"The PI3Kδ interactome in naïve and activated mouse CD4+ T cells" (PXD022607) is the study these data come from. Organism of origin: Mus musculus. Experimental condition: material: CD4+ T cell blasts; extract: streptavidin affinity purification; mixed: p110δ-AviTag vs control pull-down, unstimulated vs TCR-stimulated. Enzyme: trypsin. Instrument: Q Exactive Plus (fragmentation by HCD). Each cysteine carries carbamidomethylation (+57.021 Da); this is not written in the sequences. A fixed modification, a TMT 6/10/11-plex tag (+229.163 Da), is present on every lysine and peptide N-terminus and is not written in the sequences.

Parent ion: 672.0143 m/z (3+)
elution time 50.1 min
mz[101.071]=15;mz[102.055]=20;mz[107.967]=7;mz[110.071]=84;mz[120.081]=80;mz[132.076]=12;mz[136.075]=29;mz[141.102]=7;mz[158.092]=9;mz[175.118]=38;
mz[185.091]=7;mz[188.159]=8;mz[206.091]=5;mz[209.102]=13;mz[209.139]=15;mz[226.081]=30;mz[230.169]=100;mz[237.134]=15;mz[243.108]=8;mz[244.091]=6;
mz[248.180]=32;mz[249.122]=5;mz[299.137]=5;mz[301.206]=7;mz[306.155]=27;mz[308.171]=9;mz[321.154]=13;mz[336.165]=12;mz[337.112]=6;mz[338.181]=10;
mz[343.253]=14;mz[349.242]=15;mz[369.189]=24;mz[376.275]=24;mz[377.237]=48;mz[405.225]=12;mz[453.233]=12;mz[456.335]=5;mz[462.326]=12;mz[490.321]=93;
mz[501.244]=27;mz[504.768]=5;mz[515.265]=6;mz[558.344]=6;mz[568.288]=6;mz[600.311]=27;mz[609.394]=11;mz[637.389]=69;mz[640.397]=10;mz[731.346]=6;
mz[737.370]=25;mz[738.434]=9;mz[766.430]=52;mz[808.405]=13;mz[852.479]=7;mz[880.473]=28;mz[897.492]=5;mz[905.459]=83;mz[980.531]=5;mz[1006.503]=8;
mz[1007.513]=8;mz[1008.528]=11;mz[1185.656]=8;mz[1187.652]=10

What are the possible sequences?
FLFENQTPAHVYYR, high

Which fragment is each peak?
whole tag: 230.169
b2: 490.321
immonium H: 110.071
y7: 905.459
immonium F: 120.081
b3: 637.389
b4: 766.430
b1: 377.237
y1: 175.118
int(EN-H2O): 226.081
immonium Y: 136.075
b5: 880.473
int(PAH): 306.155
y3: 501.244
y4: 600.311
y5: 737.370
y5++: 369.189
immonium E: 102.055
a1: 349.242
int(HV): 237.134
immonium Q: 101.071
int(HV-CO): 209.139
int(AH): 209.102
y6: 808.405
y2-NH3: 321.154
int(PAHV): 405.225
y7++: 453.233
a2: 462.326
a3: 609.394
b6: 1008.528
y2: 338.181
int(AHV): 308.171
y1-NH3: 158.092
a4: 738.434
prec++: 1007.513
int(NQ): 243.108
y8: 1006.503
a5: 852.479
int(PAHVY): 568.288
int(EN): 244.091
int(PAHVYY): 731.346
a6: 980.531